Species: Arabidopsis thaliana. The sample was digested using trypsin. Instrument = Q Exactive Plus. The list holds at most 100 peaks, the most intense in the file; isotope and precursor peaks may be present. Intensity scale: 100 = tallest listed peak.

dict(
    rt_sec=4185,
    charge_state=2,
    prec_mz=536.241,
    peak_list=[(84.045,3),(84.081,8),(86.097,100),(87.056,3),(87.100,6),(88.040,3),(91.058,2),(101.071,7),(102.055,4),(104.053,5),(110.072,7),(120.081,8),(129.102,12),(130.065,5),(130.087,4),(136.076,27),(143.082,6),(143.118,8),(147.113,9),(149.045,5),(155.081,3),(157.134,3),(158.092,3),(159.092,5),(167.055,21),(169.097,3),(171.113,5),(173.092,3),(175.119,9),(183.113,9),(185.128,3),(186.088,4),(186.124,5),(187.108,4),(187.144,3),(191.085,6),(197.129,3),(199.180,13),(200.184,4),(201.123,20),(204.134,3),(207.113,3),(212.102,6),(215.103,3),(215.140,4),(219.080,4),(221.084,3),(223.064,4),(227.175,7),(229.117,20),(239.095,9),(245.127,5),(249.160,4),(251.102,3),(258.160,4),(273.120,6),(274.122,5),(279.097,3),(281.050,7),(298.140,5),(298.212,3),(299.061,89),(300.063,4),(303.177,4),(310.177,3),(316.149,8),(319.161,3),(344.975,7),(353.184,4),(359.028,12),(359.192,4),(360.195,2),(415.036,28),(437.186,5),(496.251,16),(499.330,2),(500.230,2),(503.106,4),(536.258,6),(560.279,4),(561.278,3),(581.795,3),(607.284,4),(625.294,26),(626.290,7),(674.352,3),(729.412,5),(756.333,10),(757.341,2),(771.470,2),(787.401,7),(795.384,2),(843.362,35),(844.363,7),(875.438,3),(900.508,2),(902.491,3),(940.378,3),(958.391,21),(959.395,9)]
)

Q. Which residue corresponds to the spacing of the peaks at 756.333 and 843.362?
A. A gap of 87.029 fits serine (S), residue mass 87.032.

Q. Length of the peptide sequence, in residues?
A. A total of 9 residues.

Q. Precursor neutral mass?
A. 1070.467 Da = 2 × (m/z − 1.00728).

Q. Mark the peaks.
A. y1 (175.119), y4 (496.251), y5 (625.294), y6 (756.333), y7 (843.362), y8 (958.391), b2 (229.117), b3 (316.149), y1-17 (158.092), y2-17 (245.127), y5-18 (607.284), y8-18 (940.378), b3-18 (298.140), a2 (201.123), imm(E-18) (84.045), imm(L/I) (86.097), imm(D) (88.040), imm(E) (102.055), imm(M) (104.053), imm(F) (120.081), imm(L/I) M+1 (87.100), y6 M+1 (757.341), y7 M+1 (844.363), y8 M+1 (959.395)

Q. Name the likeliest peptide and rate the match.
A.
  LDSMESFSR | 99%

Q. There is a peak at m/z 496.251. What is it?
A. The peak at m/z 496.251 is the ion y4, which here means the last 4 residues (SFSR), charge 1+.